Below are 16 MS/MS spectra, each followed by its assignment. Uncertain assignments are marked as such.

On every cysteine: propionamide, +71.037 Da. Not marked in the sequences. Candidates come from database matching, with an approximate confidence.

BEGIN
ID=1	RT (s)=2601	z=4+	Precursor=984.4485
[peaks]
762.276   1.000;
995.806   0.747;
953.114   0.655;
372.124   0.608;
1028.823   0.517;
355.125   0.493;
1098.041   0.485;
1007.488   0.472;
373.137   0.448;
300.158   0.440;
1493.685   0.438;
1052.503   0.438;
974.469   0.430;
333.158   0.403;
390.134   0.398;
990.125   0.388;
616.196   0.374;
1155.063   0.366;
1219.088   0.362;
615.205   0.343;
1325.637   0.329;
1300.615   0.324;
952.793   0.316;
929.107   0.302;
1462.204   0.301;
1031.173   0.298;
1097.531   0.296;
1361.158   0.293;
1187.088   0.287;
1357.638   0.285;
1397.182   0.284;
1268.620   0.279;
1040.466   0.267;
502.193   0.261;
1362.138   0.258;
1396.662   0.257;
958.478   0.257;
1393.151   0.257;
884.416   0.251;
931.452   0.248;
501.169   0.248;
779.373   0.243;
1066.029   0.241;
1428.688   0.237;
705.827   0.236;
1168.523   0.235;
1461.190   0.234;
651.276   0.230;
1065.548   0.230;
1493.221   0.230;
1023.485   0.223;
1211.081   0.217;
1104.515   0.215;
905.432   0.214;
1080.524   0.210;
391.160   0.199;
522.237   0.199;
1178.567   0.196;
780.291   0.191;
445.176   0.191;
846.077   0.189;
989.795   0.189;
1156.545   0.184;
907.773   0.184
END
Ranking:
1) EMEENFAVEAANYQDTIGRLQDEIQNM(ox)KEEM(ox)AR: very strong
Modifications: oxidation on M27 and oxidation on M31
Intensity explained: 66%
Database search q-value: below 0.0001
Peak labels: {"300.158": "AVE internal", "333.158": "NFA internal", "355.125": "EEN-H2O internal", "372.124": "b3-H2O", "373.137": "EEN internal", "390.134": "b3", "501.169": "b4-H2O", "522.237": "y4", "615.205": "b5-H2O", "616.196": "b5-NH3", "651.276": "y5", "705.827": "y11^2+", "762.276": "b6-H2O", "779.373": "y6", "780.291": "b6", "905.432": "y22^3+", "929.107": "y23^3+", "952.793": "y24^3+", "995.806": "y25^3+", "1028.823": "y26^3+", "1040.466": "y8", "1052.503": "y27^3+", "1065.548": "y18-CH4SO^2+", "1097.531": "y18^2+", "1098.041": "y18^2+ iso1", "1104.515": "y9-CH4SO", "1155.063": "y19^2+", "1168.523": "y9", "1187.088": "y20-CH4SO^2+", "1219.088": "y20^2+", "1268.620": "y21-CH4SO^2+", "1300.615": "y21^2+", "1325.637": "y22-CH4SO^2+", "1357.638": "y22^2+", "1361.158": "y23-CH4SO^2+", "1393.151": "y23^2+", "1428.688": "y24^2+", "1461.190": "y25-CH4SO^2+", "1493.221": "y25^2+"}

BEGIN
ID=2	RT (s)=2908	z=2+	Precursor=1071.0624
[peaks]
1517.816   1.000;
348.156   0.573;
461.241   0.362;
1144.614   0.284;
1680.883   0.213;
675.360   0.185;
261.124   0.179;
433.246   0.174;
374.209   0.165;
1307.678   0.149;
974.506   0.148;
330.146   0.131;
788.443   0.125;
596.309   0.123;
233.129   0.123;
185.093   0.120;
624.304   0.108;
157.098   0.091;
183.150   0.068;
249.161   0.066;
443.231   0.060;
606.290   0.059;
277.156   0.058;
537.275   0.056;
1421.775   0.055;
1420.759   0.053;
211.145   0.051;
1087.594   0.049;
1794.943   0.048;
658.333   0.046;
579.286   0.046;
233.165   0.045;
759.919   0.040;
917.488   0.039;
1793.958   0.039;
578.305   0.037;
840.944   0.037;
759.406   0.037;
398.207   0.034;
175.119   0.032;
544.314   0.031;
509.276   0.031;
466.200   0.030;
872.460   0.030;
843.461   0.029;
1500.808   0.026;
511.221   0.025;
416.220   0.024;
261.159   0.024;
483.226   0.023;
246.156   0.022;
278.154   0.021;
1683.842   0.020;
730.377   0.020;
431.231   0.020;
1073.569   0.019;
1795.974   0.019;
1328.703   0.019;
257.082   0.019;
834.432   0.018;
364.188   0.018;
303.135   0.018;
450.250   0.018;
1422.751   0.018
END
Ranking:
1) SPYLYPLYGLGELPQGFAR: very strong
Modifications: none
Intensity explained: 88%
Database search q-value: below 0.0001
Peak labels: {"157.098": "a2", "175.119": "y1", "183.150": "PL-CO internal", "185.093": "b2", "211.145": "PL internal", "233.129": "PY-CO internal", "246.156": "y2", "249.161": "YL-CO internal", "261.124": "PY internal", "277.156": "YL internal", "330.146": "b3-H2O", "348.156": "b3", "374.209": "PYL internal", "431.231": "PLYG internal", "433.246": "a4", "443.231": "b4-H2O", "450.250": "y4", "461.241": "b4", "537.275": "PYLY internal", "544.314": "PLYGL internal", "578.305": "y5", "596.309": "a5", "606.290": "b5-H2O", "624.304": "b5", "658.333": "y6-NH3", "675.360": "y6", "759.406": "y14^2+", "788.443": "y7", "840.944": "y15^2+", "917.488": "y8", "974.506": "y9", "1087.594": "y10", "1144.614": "y11", "1307.678": "y12", "1420.759": "y13", "1517.816": "y14", "1680.883": "y15", "1793.958": "y16"}

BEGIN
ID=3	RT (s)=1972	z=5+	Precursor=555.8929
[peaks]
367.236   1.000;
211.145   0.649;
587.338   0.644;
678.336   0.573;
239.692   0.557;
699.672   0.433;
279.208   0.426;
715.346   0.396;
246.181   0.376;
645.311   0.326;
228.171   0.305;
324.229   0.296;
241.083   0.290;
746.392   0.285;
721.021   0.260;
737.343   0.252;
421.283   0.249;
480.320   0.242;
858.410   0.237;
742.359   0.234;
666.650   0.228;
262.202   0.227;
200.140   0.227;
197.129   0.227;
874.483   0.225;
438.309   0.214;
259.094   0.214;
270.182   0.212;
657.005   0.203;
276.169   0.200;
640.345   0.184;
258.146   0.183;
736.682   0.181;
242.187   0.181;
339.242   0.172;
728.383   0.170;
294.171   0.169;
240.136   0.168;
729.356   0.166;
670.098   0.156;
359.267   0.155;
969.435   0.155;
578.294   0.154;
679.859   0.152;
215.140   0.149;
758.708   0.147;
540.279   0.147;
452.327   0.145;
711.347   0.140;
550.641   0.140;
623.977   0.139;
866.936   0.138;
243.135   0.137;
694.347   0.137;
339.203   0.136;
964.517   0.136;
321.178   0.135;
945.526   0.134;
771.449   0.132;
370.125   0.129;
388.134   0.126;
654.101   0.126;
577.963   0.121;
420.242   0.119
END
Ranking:
1) VKPLLQVSRQEEEM(ox)M(ox)AKEEELVK: strong
Modifications: oxidation on M14 and oxidation on M15
Intensity explained: 31%
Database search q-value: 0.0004
Peak labels: {"211.145": "b2-NH3", "228.171": "b2", "246.181": "y2", "324.229": "PLL internal", "339.242": "KPL internal", "359.267": "y3", "370.125": "EEE-H2O internal", "388.134": "EEE internal", "421.283": "b4-NH3", "438.309": "b4", "452.327": "KPLL internal", "666.650": "y16^3+", "699.672": "y17^3+", "728.383": "y6-H2O", "729.356": "y6-NH3", "742.359": "y18^3+", "746.392": "y6", "874.483": "y7", "945.526": "y8"}

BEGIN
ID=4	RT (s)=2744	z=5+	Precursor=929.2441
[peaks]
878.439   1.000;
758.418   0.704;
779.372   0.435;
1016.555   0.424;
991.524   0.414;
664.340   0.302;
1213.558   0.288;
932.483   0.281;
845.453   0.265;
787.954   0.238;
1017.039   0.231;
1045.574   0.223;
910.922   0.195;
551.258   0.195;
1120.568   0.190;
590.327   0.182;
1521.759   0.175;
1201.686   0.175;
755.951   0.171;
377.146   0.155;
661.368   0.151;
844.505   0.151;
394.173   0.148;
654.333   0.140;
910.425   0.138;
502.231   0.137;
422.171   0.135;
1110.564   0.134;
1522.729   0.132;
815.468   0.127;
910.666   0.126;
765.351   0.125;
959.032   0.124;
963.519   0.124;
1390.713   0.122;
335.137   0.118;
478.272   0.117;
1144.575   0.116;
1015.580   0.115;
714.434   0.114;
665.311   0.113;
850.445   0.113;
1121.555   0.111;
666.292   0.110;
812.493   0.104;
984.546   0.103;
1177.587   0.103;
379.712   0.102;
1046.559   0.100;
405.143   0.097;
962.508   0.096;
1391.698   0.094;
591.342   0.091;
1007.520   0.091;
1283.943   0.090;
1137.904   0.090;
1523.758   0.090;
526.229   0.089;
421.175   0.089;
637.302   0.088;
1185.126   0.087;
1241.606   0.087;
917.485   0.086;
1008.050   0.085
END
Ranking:
1) FLSNGYIPIPGQQDKDNFQETM(ox)EAMHIMGFSHEEILSMLK: very weak
2) FLSNGYIPIPGQQDKDNFQETMEAM(ox)HIMGFSHEEILSMLK: very weak
Peak labels under the best match: {"478.272": "y4", "502.231": "b5-NH3", "591.342": "y5", "815.468": "y7-H2O", "878.439": "b16-H2O^2+", "962.508": "y8", "1390.713": "y12", "1521.759": "y13"}

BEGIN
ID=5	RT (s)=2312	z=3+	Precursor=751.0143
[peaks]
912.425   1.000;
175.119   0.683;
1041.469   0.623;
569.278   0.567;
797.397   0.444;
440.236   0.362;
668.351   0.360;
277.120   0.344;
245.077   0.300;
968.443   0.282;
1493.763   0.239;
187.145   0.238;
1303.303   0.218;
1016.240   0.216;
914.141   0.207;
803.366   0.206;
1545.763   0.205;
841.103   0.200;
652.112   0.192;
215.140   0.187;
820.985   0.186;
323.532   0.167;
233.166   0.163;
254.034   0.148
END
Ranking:
1) SDM(ox)KETIFELEDEVEQHR: strong
Modifications: oxidation on M3
Intensity explained: 72%
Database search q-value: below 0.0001
Peak labels: {"175.119": "y1", "187.145": "TI-CO internal", "215.140": "TI internal", "245.077": "ED internal", "277.120": "FE internal", "440.236": "y3", "569.278": "y4", "668.351": "y5", "797.397": "y6", "803.366": "b7-H2O", "912.425": "y7", "968.443": "b8", "1041.469": "y8"}

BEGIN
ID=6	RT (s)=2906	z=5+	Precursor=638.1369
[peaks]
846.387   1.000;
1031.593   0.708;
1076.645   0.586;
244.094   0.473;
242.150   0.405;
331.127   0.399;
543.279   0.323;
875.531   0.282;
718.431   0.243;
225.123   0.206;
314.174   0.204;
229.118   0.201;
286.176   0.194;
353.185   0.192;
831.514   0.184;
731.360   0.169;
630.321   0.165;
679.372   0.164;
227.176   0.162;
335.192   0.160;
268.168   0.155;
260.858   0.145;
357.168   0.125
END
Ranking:
1) KLEGDSTDLSDQIAELQAQIAELKMQLAK: strong
Modifications: none
Intensity explained: 63%
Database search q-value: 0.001
Peak labels: {"229.118": "DL internal", "242.150": "QI internal", "244.094": "DQ internal", "314.174": "IAE internal", "331.127": "SDQ internal", "543.279": "b5", "718.431": "y6", "731.360": "b7", "831.514": "y7", "846.387": "b8", "1031.593": "y9"}

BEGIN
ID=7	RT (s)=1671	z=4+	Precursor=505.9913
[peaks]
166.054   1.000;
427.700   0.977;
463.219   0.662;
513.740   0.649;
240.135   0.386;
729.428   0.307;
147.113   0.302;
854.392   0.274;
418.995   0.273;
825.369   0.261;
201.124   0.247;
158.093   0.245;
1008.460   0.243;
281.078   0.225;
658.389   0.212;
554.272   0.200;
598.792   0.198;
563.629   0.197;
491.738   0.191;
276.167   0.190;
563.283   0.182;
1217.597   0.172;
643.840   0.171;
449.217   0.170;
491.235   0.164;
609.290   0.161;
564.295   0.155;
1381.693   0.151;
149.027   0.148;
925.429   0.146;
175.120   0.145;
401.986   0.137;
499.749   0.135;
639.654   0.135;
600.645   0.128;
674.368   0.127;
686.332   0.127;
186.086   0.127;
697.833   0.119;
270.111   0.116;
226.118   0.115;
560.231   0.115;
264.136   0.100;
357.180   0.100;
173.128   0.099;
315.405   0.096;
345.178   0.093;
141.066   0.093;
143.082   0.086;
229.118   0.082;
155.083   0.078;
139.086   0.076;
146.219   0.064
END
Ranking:
1) HYRGPAGDATVASEKESVM(ox): strong
Modifications: oxidation on M19
Intensity explained: 50%
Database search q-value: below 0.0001
Peak labels: {"155.083": "GP internal", "166.054": "y1", "201.124": "y2-CH4SO", "226.118": "GPA internal", "229.118": "b3^2+", "345.178": "SEK internal", "427.700": "b8^2+", "463.219": "b9^2+", "513.740": "b10^2+", "554.272": "b11-H2O^2+", "563.283": "b11^2+", "598.792": "b12^2+", "609.290": "y5", "697.833": "b14-H2O^2+", "825.369": "y7", "854.392": "b8", "925.429": "b9", "1008.460": "b10-H2O"}

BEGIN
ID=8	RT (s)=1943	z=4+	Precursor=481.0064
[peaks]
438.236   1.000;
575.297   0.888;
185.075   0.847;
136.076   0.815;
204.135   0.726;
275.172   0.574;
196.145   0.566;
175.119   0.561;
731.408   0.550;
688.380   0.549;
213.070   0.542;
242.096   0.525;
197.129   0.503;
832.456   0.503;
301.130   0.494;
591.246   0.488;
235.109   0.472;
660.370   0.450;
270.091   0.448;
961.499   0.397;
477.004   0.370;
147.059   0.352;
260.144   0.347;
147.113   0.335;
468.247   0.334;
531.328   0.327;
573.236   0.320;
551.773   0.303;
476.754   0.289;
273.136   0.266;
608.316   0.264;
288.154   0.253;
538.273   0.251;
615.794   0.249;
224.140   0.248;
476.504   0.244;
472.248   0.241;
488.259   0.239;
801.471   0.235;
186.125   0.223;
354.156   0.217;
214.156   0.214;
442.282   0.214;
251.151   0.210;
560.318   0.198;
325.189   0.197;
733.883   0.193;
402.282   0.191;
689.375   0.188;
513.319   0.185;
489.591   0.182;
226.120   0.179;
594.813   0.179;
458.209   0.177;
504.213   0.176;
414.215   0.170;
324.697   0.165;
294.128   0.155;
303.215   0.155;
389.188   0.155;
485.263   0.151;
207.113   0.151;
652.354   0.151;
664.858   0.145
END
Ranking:
1) QLKDKADFCIIHYAGK: very strong
Modifications: only the fixed ones
Intensity explained: 39%
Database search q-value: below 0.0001
Peak labels: {"136.076": "imm(Y)", "147.113": "y1", "186.125": "y2-H2O", "204.135": "y2", "214.156": "a2", "224.140": "b2-H2O", "275.172": "y3", "288.154": "y5^2+", "414.215": "IHY internal", "438.236": "y4", "468.247": "b4-NH3", "476.504": "p-H2O^4+", "476.754": "p-NH3^4+", "477.004": "p-NH3^4+ iso1", "488.259": "y8^2+", "551.773": "b9-H2O^2+", "575.297": "y5", "608.316": "b10-H2O^2+", "664.858": "b11-H2O^2+", "688.380": "y6", "733.883": "b12-NH3^2+", "801.471": "y7"}

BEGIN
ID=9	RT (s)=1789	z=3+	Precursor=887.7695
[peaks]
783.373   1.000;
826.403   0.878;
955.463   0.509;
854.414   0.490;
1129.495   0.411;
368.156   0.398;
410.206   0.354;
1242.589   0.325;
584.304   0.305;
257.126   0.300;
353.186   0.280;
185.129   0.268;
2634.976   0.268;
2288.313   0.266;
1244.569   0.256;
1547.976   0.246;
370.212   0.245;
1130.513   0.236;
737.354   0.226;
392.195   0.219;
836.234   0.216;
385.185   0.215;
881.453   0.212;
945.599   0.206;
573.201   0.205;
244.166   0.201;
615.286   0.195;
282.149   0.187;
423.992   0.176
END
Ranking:
1) QLQQQQQQPPSQLCTAPASSHER: strong
Modifications: only the fixed ones
Intensity explained: 61%
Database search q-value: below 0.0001
Peak labels: {"257.126": "QQ internal", "353.186": "b3-NH3", "370.212": "b3", "385.185": "QQQ internal", "392.195": "y7^2+", "410.206": "QPPS internal", "615.286": "y5", "737.354": "b6-NH3", "783.373": "y7", "826.403": "y15^2+", "854.414": "y8", "955.463": "y9", "1129.495": "y10", "1242.589": "y11"}

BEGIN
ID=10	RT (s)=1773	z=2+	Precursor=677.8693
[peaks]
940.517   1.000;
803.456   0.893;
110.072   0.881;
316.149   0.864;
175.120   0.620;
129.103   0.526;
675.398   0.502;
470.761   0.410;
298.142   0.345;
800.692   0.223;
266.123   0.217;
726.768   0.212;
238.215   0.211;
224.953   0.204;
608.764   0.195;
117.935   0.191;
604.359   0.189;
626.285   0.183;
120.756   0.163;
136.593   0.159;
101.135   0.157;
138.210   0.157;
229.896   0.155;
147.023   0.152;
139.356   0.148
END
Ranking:
1) DSIVHQAGMLKR: very strong
Modifications: none
Intensity explained: 66%
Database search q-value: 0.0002
Peak labels: {"110.072": "imm(H)", "175.120": "y1", "266.123": "HQ internal", "298.142": "b3-H2O", "316.149": "b3", "470.761": "y8^2+", "604.359": "y5", "675.398": "y6", "803.456": "y7", "940.517": "y8"}

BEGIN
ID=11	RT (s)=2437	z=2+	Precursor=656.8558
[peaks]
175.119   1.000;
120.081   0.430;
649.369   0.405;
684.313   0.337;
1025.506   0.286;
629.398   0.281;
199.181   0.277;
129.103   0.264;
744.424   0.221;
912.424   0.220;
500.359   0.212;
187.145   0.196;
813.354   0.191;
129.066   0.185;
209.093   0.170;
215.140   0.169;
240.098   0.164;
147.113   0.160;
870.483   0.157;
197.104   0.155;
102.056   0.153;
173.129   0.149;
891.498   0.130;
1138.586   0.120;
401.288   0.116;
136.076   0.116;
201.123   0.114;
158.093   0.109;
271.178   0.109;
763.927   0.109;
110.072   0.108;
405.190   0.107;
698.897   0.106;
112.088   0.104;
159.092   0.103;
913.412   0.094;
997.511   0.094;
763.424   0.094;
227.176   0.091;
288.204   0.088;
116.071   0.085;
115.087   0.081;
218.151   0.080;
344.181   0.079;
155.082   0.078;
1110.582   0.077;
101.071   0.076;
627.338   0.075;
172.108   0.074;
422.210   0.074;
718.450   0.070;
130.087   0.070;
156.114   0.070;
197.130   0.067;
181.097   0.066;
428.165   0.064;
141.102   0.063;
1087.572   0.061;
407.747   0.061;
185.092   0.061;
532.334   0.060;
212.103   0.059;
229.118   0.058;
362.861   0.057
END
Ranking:
1) (pyro)-QPGRFDEVLIR: very strong
Modifications: cyclisation to pyroglutamate on the N-terminus
Intensity explained: 57%
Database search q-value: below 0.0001
Peak labels: {"101.071": "imm(Q)", "102.056": "imm(E)", "112.088": "imm(R-NH3)", "120.081": "imm(F)", "155.082": "PG internal", "158.093": "y1-NH3", "175.119": "y1", "181.097": "a2", "199.181": "LI-CO internal", "201.123": "EV-CO internal", "209.093": "b2", "227.176": "LI internal", "229.118": "EV internal", "271.178": "y2-NH3", "288.204": "y2", "401.288": "y3", "405.190": "b4-NH3", "422.210": "b4", "500.359": "y4", "629.398": "y5", "684.313": "b6", "744.424": "y6", "813.354": "b7", "891.498": "y7", "912.424": "b8", "997.511": "a9", "1025.506": "b9", "1138.586": "b10"}

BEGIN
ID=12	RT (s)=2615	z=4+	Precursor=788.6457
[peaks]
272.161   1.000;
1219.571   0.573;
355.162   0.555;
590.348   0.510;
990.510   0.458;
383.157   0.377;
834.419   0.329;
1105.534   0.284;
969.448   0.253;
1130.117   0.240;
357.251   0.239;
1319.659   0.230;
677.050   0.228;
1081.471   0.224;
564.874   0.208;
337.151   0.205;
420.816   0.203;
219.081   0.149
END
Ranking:
1) TLGLYGKDQQEAALVDMVNDGVEDLRCK: weak
Peak labels: {"272.161": "b3", "590.348": "y4", "834.419": "y6", "990.510": "y8", "1105.534": "y9", "1219.571": "y10"}

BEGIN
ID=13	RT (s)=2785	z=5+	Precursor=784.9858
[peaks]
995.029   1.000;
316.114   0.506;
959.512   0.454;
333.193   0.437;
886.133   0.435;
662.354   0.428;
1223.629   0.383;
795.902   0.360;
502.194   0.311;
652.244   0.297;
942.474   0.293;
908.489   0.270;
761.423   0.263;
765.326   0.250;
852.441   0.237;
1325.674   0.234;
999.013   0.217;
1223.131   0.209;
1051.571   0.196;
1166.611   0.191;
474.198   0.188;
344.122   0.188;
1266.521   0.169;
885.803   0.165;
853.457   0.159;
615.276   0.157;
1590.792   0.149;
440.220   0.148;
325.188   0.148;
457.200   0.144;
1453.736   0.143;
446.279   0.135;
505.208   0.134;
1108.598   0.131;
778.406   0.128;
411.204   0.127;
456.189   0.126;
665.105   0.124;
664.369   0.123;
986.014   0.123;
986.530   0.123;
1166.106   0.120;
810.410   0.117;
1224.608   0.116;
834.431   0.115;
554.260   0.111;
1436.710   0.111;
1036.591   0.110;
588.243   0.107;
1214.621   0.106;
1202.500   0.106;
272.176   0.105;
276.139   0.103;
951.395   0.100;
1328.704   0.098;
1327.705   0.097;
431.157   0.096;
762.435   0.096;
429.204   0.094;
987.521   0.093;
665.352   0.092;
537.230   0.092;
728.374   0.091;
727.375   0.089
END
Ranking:
1) ADEWLM(ox)KNM(ox)DPLNDNIATLLHQSSDKFVSELWK: very strong
Modifications: oxidation on M6 and oxidation on M9
Intensity explained: 72%
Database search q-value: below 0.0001
Peak labels: {"276.139": "M(ox)K internal", "316.114": "b3", "325.188": "PLN internal", "333.193": "y2", "344.122": "NDN internal", "431.157": "DEW internal", "446.279": "y3", "474.198": "a4", "502.194": "b4", "505.208": "KNM(ox)D internal", "554.260": "PLNDN internal", "615.276": "b5", "662.354": "y5", "727.375": "y12^2+", "761.423": "y6", "795.902": "y13^2+", "852.441": "y14^2+", "853.457": "y22^3+", "885.803": "y23^3+", "886.133": "y23^3+ iso1", "908.489": "y7", "959.512": "y16^2+", "986.014": "y17-H2O^2+", "986.530": "y17-NH3^2+", "995.029": "y17^2+", "1036.591": "y8", "1051.571": "y18^2+", "1108.598": "y19^2+", "1166.106": "y20^2+", "1166.611": "y20^2+ iso1", "1214.621": "y21-NH3^2+", "1223.131": "y21^2+", "1223.629": "y21^2+ iso1", "1266.521": "b10", "1325.674": "y11", "1436.710": "y12-NH3", "1453.736": "y12", "1590.792": "y13"}

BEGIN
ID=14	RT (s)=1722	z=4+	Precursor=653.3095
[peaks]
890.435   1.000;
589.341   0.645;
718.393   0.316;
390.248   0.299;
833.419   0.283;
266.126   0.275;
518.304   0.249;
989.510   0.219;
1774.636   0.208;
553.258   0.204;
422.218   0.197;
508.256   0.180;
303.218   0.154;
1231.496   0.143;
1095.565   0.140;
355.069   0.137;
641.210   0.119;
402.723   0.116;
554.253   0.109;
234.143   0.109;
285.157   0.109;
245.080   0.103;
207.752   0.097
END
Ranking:
1) HQGVMVGM(ox)GQKDCYVGDEAQSKR: strong
Modifications: oxidation on M8
Intensity explained: 75%
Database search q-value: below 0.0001
Peak labels: {"245.080": "DE internal", "266.126": "b2", "285.157": "QGV internal", "303.218": "y2", "390.248": "y3", "422.218": "b4", "518.304": "y4", "553.258": "b5", "589.341": "y5", "718.393": "y6", "833.419": "y7", "890.435": "y8", "989.510": "y9"}

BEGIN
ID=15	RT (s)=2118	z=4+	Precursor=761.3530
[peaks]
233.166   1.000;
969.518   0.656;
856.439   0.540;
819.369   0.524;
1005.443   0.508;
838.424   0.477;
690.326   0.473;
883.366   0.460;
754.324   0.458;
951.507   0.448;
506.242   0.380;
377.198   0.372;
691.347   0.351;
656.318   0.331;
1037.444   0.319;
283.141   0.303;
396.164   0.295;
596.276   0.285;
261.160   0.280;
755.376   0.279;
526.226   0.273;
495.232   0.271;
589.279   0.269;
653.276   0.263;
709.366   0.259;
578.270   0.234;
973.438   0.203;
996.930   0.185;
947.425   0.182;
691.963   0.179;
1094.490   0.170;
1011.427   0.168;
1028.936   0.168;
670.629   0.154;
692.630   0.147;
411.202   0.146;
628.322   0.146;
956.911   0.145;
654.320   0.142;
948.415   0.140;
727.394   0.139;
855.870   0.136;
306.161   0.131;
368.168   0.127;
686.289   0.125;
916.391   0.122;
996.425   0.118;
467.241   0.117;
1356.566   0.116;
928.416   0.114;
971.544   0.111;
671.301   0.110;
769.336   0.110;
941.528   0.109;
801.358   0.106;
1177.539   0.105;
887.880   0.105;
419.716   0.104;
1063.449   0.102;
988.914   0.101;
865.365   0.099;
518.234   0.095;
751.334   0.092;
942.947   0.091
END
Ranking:
1) FLSNGHVTIPGQQDKDM(ox)FQETM(ox)EAMR: very strong
Modifications: oxidation on M17 and oxidation on M22
Intensity explained: 71%
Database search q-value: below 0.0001
Peak labels: {"233.166": "a2", "261.160": "b2", "283.141": "PGQ internal", "306.161": "y2", "377.198": "y3", "396.164": "SNGH internal", "411.202": "PGQQ internal", "419.716": "b8-H2O^2+", "506.242": "y4", "526.226": "PGQQD internal", "589.279": "y5-CH4SO", "628.322": "a6", "653.276": "y5", "654.320": "PGQQDK internal", "656.318": "b6", "690.326": "y6-CH4SO", "691.963": "y17^3+", "754.324": "y6", "819.369": "y7-CH4SO", "838.424": "b8-H2O", "856.439": "b8", "865.365": "y7-H2O", "883.366": "y7", "941.528": "a9", "942.947": "b17^2+", "947.425": "y8-CH4SO", "951.507": "b9-H2O", "956.911": "y16-CH4SO^2+", "969.518": "b9", "988.914": "y16^2+", "1005.443": "y17-CH4SO^2+", "1011.427": "y8", "1028.936": "y17-NH3^2+", "1037.444": "y17^2+", "1094.490": "y9-CH4SO", "1356.566": "y11-CH4SO"}

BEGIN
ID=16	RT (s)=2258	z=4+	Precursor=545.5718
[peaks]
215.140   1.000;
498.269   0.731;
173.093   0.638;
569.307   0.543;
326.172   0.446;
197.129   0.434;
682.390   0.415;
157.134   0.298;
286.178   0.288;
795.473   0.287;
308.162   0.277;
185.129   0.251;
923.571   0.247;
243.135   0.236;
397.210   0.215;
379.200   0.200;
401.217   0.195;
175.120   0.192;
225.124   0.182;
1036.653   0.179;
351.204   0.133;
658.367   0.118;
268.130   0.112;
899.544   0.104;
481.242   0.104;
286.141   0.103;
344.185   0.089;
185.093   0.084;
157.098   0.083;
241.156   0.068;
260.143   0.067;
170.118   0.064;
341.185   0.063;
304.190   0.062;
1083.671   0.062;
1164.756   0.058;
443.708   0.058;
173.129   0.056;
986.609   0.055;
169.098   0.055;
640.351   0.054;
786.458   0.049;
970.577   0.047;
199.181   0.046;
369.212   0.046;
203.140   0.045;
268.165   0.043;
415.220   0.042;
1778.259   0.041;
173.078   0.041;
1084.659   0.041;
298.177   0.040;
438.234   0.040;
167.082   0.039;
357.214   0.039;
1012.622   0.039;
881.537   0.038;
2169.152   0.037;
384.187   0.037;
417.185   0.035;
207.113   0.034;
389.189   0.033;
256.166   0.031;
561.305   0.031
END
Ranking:
1) EITALAPSTMKIKIIAPPER: very strong
Modifications: none
Intensity explained: 77%
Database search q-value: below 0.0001
Peak labels: {"157.098": "PS-CO internal", "157.134": "AL-CO internal", "167.082": "PS-H2O internal", "169.098": "AP internal", "173.093": "TA internal", "175.120": "y1", "185.093": "PS internal", "185.129": "AL internal", "215.140": "a2", "225.124": "b2-H2O", "243.135": "b2", "256.166": "ALA internal", "260.143": "MK internal", "268.130": "PST-H2O internal", "268.165": "ITA-H2O internal", "286.141": "PST internal", "286.178": "ITA internal", "326.172": "b3-H2O", "344.185": "b3", "357.214": "TALA internal", "369.212": "LAPS internal", "384.187": "y3-NH3", "397.210": "b4-H2O", "401.217": "y3", "415.220": "b4", "417.185": "PSTM internal", "481.242": "y4-NH3", "498.269": "y4", "569.307": "y5", "658.367": "PSTMKI internal", "682.390": "y6", "795.473": "y7", "923.571": "y8", "1036.653": "y9", "1164.756": "y10"}

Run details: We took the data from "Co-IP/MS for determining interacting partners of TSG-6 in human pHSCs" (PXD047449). Derived from Homo sapiens. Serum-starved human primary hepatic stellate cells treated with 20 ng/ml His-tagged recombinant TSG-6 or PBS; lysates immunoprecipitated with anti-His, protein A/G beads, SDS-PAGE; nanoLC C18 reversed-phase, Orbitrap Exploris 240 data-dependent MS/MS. Recorded for this sample: material: primary hepatic stellate cells; treatment: recombinant His-tagged TSG-6; time: 2 h; extract: anti-His tag co-immunoprecipitation. Protein digestion was performed with trypsin. The fragments were produced by HCD.